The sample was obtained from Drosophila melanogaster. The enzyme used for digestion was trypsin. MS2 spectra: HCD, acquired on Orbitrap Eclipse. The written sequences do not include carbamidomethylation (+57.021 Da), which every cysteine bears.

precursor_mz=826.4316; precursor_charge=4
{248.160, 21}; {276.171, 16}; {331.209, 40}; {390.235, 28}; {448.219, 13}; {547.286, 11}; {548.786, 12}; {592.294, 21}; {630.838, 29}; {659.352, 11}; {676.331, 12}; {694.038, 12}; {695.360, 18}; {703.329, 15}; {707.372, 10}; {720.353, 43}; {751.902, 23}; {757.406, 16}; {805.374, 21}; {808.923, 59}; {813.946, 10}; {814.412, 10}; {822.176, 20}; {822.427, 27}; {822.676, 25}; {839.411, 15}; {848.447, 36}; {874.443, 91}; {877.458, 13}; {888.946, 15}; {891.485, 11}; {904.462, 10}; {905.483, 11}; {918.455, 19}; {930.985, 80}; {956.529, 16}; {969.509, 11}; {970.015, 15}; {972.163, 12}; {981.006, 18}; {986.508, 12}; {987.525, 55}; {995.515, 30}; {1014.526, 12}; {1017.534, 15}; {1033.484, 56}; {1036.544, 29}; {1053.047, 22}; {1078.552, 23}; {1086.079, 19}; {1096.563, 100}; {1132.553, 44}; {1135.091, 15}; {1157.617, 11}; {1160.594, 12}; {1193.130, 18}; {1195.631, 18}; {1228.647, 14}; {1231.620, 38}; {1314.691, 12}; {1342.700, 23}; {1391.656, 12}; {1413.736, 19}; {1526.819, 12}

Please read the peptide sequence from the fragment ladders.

Charge 4+ and m/z 826.4316 put the neutral mass of the precursor at 3301.697 Da.

The y ions, taken from the C-terminus, build up from water plus a proton (19.018):
y2 248.160: +229.142 = a gap (could be K + T, in either order)
y4 390.235: +142.075 = tentatively A + A
y6 592.294: +202.059 = a gap (could be A + M, or D + S, in either order)
y7 720.353: +128.059 = Q
y8 848.447: +128.094 = K
y9 995.515: +147.068 = F
y10 1096.563: +101.048 = T
y11 1195.631: +99.068 = V
y12 1342.700: +147.069 = F
y13 1413.736: +71.036 = A
y14 1526.819: +113.083 = L/I
Subtracting the last y ion from MH+: 1775.89 = a gap that this step does not resolve

b-ion series, N-terminus onward, starting at 1.007 (a proton):
b2 276.171: +275.164 = a gap (could be F + K, in either order)
b4 448.219: +172.048 = a gap (could be D + G, in either order)
b5 547.286: +99.067 = V
b6 676.331: +129.045 = E
b7 805.374: +129.043 = E
b8 918.455: +113.081 = L/I
b9 1033.484: +115.029 = D
b10 1132.553: +99.069 = V
b11 1231.620: +99.067 = V
b12 1391.656: +160.036 = C(+57.02)

Given the precursor mass, the b ion at 1391.656 and the y ion at 1526.819 break bonds that are 385.24 apart: a gap that this step does not resolve

Putting the steps together: {275.164}{172.048}VEELDVVC{385.24}LAFVTFKQ{202.059}{142.075}{229.142}. This is not a full sequence. Each L may be isoleucine.

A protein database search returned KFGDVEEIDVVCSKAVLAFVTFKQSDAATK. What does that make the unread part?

275.164: KF, 275.163 by calculation
172.048: GD, 172.048 by calculation
385.24: SKAV, 385.233 by calculation
202.059: SD, 202.059 by calculation
142.075: AA, 142.074 by calculation
229.142: TK, 229.143 by calculation
Total: 3301.690 Da calculated, 3301.697 Da from the precursor.

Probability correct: 0.99
Fragment assignments:
1096.56 → y10
1033.48 → b9
1132.55 → b10
720.35 → y7
1231.62 → b11
848.45 → y8
995.52 → y9
1036.54 → y19^2+
390.24 → y4
822.43 → p-NH3^4+ M+1
822.68 → p-NH3^4+ M+2
1078.55 → y10-H2O
1342.70 → y12
248.16 → y2
592.29 → y6
805.37 → b7
822.18 → p-NH3^4+
1086.08 → y20^2+
1413.74 → y13
918.46 → b8
1193.13 → y22^2+
1195.63 → y11
981.01 → b18^2+
956.53 → y18^2+
757.41 → y21^3+
276.17 → b2
839.41 → b15^2+
703.33 → y7-NH3
888.95 → b16^2+
448.22 → b4
1526.82 → y14
548.79 → y10^2+
676.33 → b6
1391.66 → b12
547.29 → b5
707.37 → y13^2+